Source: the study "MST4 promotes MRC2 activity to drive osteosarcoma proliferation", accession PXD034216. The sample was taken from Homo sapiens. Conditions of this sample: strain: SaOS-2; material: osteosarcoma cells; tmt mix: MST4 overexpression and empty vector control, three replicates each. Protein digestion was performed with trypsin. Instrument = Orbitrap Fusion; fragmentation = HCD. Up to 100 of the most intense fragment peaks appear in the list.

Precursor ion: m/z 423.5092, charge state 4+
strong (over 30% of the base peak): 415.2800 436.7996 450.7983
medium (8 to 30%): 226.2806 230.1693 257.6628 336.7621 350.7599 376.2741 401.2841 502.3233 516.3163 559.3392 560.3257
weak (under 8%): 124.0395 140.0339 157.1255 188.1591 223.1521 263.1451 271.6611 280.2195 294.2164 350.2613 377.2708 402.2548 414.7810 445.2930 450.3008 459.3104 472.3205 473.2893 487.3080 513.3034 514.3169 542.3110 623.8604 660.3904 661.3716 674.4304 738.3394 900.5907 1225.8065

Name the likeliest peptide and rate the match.
[TMT6plex]-K[TMT6plex]LEAMTNS[Dehydrated]K[TMT6plex], 0.90

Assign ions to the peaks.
{"223.1521": "y2 2+", "230.1693": "tag ion", "271.6611": "y3-NH3 2+", "294.2164": "b1 2+", "350.7599": "b2 2+", "376.2741": "y1", "415.2800": "b3 2+", "445.2930": "y2", "450.7983": "b4 2+", "516.3163": "b5 2+", "542.3110": "y3-NH3", "559.3392": "y3", "623.8604": "b7 2+", "660.3904": "y4", "900.5907": "b4"}

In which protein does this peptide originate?
Vinculin (VCL, P18206), residues 373 to 381.

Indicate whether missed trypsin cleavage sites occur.
Number missed: 1, directly after K1.

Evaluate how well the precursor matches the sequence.
A theoretical m/z of 423.5087 puts the error at +1.2 ppm.